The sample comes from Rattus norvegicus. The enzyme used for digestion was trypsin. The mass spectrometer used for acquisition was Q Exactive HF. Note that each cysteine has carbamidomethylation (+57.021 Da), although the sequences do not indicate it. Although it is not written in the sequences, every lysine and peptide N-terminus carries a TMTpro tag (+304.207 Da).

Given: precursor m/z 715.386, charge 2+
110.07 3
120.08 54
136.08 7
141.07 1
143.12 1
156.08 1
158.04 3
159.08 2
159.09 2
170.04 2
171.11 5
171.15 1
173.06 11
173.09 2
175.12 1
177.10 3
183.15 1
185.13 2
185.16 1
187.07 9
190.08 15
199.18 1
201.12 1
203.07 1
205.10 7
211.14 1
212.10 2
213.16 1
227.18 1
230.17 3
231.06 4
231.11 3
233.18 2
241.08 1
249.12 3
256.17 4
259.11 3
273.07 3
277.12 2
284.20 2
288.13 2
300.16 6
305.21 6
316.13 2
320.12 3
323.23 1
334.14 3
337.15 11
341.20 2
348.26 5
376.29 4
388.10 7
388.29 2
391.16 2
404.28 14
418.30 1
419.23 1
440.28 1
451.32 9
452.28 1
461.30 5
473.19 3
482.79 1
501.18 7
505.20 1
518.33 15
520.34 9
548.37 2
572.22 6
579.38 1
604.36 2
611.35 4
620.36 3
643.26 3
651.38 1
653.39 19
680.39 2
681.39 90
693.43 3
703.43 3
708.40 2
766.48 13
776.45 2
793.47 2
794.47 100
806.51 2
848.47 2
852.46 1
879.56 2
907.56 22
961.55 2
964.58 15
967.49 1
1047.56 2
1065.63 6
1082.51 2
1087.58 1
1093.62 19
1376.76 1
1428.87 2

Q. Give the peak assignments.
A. [(190.08, "y2 +GN"), (337.15, "y3 +F"), (404.28, "b1 +V"), (461.30, "b2 +G"), (518.33, "b3 +G"), (681.39, "b4 +Y"), (794.47, "b5 +I"), (907.56, "b6 +L"), (964.58, "b7 +G"), (1093.62, "b8 +E"), (173.06, "y2-NH3"), (320.12, "y3-NH3"), (505.20, "y5-H2O"), (376.29, "a1"), (653.39, "a4"), (766.48, "a5"), (879.56, "a6"), (1065.63, "a8"), (143.12, "LG-CO internal"), (159.08, "GE-CO internal"), (171.11, "LG internal"), (177.10, "FG-CO internal"), (187.07, "GE internal"), (199.18, "IL-CO internal"), (205.10, "FG internal"), (227.18, "IL internal"), (249.12, "EF-CO internal"), (259.11, "EF-H2O internal"), (277.12, "EF internal"), (284.20, "ILG internal"), (300.16, "LGE internal"), (316.13, "GEF-H2O internal"), (334.14, "GEF internal"), (391.16, "GEFG internal"), (120.08, "immonium F"), (136.08, "immonium Y"), (305.21, "tag ion")]

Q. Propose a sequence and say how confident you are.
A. VGGYILGEFGN
Assignment confidence: 99%
Runners-up: none close

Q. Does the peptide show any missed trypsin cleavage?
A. No missed sites.

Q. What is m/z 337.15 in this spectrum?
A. The ion y3 gives the peak at m/z 337.15; it corresponds to the last 3 residues (FGN), charge 1+.

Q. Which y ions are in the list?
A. y2 and y3.